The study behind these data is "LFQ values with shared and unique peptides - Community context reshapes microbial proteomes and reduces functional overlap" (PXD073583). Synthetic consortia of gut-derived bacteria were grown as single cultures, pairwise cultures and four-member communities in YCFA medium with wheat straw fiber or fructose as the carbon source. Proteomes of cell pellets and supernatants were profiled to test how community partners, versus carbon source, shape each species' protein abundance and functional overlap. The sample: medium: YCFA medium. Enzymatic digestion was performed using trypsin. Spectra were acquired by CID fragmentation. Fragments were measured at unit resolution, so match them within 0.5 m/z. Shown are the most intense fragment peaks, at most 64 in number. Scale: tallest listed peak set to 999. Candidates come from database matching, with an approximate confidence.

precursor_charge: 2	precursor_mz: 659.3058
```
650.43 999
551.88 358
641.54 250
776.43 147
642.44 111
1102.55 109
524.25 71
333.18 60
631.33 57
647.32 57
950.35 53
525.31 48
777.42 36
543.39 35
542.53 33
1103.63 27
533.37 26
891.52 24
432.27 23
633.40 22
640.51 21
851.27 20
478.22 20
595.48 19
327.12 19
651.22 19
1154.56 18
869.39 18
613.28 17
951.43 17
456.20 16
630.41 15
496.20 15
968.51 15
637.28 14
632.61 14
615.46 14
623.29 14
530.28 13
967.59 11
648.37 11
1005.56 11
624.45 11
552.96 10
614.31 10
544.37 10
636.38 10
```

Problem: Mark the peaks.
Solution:
* 333.18 = y2
* 432.27 = y3
* 524.25 = b5-H2O
* 533.37 = y4
* 551.88 = y9++
* 647.32 = y5
* 648.37 = y5 M+1
* 650.43 = prec-H2O++
* 776.43 = y6
* 777.42 = y6 M+1
* 891.52 = y7
* 1102.55 = y9
* 1103.63 = y9 M+1

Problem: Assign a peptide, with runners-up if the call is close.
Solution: QSPNDENTVWK - 0.99

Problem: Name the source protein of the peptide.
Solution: Multiple sugar transport system substrate-binding protein (SAMN02745229_00753, A0A1M5UV39, Butyrivibrio fibrisolvens), residues 440 to 450.

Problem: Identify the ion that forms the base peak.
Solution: Peak m/z 650.43 -> prec-H2O++: the whole peptide after loss of water.